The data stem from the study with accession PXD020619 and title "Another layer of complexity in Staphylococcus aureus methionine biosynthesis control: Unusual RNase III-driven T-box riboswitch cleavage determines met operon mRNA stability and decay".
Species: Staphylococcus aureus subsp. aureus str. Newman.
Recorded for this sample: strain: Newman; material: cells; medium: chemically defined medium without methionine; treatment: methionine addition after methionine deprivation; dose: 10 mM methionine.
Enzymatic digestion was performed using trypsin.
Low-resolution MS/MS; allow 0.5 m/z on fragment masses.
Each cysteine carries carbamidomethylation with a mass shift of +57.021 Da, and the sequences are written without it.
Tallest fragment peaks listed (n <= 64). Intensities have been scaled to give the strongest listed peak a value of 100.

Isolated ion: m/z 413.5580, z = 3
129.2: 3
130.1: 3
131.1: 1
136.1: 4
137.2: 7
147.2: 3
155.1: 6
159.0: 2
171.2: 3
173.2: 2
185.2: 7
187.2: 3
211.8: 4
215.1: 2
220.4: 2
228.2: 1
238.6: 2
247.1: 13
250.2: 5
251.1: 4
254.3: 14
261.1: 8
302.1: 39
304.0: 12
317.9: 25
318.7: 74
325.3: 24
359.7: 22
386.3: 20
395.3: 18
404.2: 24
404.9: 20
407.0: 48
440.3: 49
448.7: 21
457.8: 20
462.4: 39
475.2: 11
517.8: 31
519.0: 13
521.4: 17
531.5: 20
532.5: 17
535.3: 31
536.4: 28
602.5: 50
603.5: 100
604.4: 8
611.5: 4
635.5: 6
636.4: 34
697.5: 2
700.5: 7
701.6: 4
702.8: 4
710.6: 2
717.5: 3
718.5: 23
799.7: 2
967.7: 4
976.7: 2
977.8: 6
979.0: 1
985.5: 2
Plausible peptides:
1. LK[Label:13C(6)15N(2)]GDVDYDAVK[Label:13C(6)15N(2)], 99%
PTMs: a heavy SILAC label on K2 and a heavy SILAC label on K11
Monoisotopic mass: 1237.6525 Da
Matched intensity: 46%
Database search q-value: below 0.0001
Peak identities: 155.1 -> y(1) | 254.3 -> y(2) | 325.3 -> y(3) | 440.3 -> y(4) | 603.5 -> y(5) | 302.1 -> y(5)^2+ | 718.5 -> y(6) | 359.7 -> y(6)^2+ | 250.2 -> b(2) | 521.4 -> b(5) | 261.1 -> b(5)^2+ | 636.4 -> b(6) | 318.7 -> b(6)^2+ | 985.5 -> b(9) | 137.2 -> y(1)-H2O | 457.8 -> b(8)^2+ or y(8)-H2O^2+ | 136.1 -> imm(Y) | 604.4 -> y(5) 13C